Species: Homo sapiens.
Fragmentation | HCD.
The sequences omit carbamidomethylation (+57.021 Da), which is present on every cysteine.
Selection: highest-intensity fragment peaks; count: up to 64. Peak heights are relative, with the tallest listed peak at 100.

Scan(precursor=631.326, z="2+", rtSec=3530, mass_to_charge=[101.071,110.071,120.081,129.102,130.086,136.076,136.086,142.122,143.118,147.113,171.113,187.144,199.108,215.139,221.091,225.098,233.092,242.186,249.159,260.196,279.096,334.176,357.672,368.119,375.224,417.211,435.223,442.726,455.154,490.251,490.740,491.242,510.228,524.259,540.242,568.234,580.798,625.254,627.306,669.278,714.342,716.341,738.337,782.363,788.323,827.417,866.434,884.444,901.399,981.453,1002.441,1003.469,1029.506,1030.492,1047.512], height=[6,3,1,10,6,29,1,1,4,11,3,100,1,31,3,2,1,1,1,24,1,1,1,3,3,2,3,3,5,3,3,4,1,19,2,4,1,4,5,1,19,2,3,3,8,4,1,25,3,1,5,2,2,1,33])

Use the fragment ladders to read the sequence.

Precursor (2+) at m/z 631.326: neutral mass 1260.637 Da.

y series, reading in from the C-terminus, initial value water plus a proton (19.018):
y1 147.113: +128.095 = K
y2 260.196: +113.083 = L/I
y3 375.224: +115.028 = D
y4 490.251: +115.027 = D
y5 627.306: +137.055 = H
y6 714.342: +87.036 = S
y7 827.417: +113.075 = L/I
y8 884.444: +57.027 = G
y9 1047.512: +163.068 = Y
Going from the last y ion to the whole peptide (MH+): 214.13 = possibly L/I + T (order not shown)

b ladder, read from the N-terminal end, beginning with a proton (1.007):
b2 215.139: +214.132 = possibly L/I + T (order not shown)
b4 435.223: +220.084 = possibly G + Y (order not shown)
b ion 1002.441: +567.218 = an open gap
Last b ion to MH+ minus water: 241.19 = possibly K + L/I (order not shown)

Sequence with mass gaps: {214.132}YGLSHDDLK. Mass does not tell L from I, so L stands for either.

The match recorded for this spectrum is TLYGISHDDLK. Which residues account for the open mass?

214.132: TL, 214.132 by calculation
Calculated mass 1260.635 Da; observed 1260.637 Da.

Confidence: 99%
Labelled peaks: 110.071: H immonium, 129.102: y1-H2O, 130.086: y1-NH3, 136.076: Y immonium, 143.118: internal GI-CO, 147.113: y1, 171.113: internal GI, 187.144: a2, 215.139: b2, 221.091: internal YG, 225.098: internal SH, 242.186: y2-H2O, 260.196: y2, 334.176: internal LYG, 357.672: y6(2+), 368.119: internal HDD, 375.224: y3, 417.211: b4-H2O, 435.223: b4, 442.726: y8(2+), 455.154: internal SHDD, 490.251: y4, 524.259: y9(2+), 580.798: y10(2+), 627.306: y5, 714.342: y6, 827.417: y7, 866.434: y8-H2O, 884.444: y8, 1002.441: b9, 1029.506: y9-H2O, 1030.492: y9-NH3, 1047.512: y9